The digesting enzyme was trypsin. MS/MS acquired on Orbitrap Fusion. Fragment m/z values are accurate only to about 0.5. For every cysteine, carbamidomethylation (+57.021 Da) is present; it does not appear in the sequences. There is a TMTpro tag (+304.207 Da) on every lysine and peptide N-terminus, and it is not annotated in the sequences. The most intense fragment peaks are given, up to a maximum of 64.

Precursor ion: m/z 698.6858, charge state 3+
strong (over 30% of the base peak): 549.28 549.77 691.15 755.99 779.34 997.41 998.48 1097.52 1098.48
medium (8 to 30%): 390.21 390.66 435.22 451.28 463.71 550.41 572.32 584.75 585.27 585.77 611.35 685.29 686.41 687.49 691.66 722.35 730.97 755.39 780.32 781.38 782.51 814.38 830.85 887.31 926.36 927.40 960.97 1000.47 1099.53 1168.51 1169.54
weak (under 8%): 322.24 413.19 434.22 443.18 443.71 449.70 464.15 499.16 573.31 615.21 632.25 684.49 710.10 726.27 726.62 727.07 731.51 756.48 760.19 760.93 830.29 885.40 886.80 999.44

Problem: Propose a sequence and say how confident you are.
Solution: ECQGFAPDAELHIFR (99%)

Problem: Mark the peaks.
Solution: 322.24 y2, 390.21 y10^3 or b4^2, 434.22 b1, 435.22 y3, 443.18 y7^2, 463.71 b5^2, 549.28 y9^2, 572.32 y4, 573.31 y4 13C, 584.75 y10^2, 685.29 y5, 722.35 b3, 779.34 b4, 780.32 b4 13C, 814.38 y6, 830.29 b12^2, 885.40 y7, 887.31 b13^2, 926.36 b5, 927.40 b5 13C, 997.41 b6, 998.48 b6 13C, 1000.47 y8, 1097.52 y9, 1098.48 y9 13C, 1168.51 y10, 1169.54 y10 13C

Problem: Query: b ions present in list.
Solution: b1, b3, b4, b5, b6, b12 and b13.